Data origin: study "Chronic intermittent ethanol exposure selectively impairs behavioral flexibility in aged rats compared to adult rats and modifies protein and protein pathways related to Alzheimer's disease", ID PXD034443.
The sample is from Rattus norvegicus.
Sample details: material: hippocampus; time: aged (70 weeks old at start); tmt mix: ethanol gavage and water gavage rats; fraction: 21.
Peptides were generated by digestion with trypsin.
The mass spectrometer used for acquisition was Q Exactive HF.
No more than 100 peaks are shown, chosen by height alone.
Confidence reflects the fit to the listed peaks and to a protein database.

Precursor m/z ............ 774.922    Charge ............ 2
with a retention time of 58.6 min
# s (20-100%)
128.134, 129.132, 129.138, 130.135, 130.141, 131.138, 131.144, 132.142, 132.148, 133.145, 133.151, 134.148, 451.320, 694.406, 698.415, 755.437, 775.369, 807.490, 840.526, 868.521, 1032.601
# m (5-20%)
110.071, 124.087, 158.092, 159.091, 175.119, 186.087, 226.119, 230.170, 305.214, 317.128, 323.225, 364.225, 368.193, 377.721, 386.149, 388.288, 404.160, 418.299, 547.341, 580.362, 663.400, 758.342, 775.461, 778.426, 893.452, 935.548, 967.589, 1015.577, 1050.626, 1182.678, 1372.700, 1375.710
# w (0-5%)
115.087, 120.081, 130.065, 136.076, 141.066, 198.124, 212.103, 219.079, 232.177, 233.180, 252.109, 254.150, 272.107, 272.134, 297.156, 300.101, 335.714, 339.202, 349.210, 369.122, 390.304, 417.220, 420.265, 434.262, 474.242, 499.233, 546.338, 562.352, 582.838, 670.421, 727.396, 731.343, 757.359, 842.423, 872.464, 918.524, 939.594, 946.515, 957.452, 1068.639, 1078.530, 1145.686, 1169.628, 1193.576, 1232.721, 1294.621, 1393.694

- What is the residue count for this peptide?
  The peptide is 11 residues long.

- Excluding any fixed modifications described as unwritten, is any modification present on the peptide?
  Yes. On the peptide: a TMTpro tag on K11.

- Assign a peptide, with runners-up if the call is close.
  NAMSLPQLNEK(+304.21)
Estimated probability: 99%

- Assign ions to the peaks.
  y1+ +K(+304.21) at 451.320 | y2+ +E at 580.362 | y3+ +N at 694.406 | y4+ +L at 807.490 | y5+ +Q at 935.548 | y6+ +P at 1032.601 | y7+ +L at 1145.686 | y8+ +S at 1232.721 | b2+ +NA at 186.087 | b3+ +M at 317.128 | b4+ +S at 404.160 | y2-H2O+ at 562.352 | y5-NH3+ at 918.524 | y6-NH3+ at 1015.577 | b3-NH3+ at 300.101 | b4-H2O+ at 386.149 | b5-H2O+ at 499.233 | a2+ at 158.092 | int LPQ at 339.202 | whole tag at 305.214 | tag reporter at 128.134 | tag reporter at 129.132 | tag reporter at 129.138 | tag reporter at 130.135 | tag reporter at 130.141 | tag reporter at 131.138 | tag reporter at 131.144 | tag reporter at 132.142 | tag reporter at 132.148 | tag reporter at 133.145 | tag reporter at 133.151 | tag reporter at 134.148

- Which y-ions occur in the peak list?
  y1, y2, y3, y4, y5, y6, y7 and y8.

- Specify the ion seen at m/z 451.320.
  mz=451.320; ion=y1+; description=the last residue (K), charge 1+

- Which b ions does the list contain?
  b2, b3 and b4.

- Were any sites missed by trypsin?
  None were missed.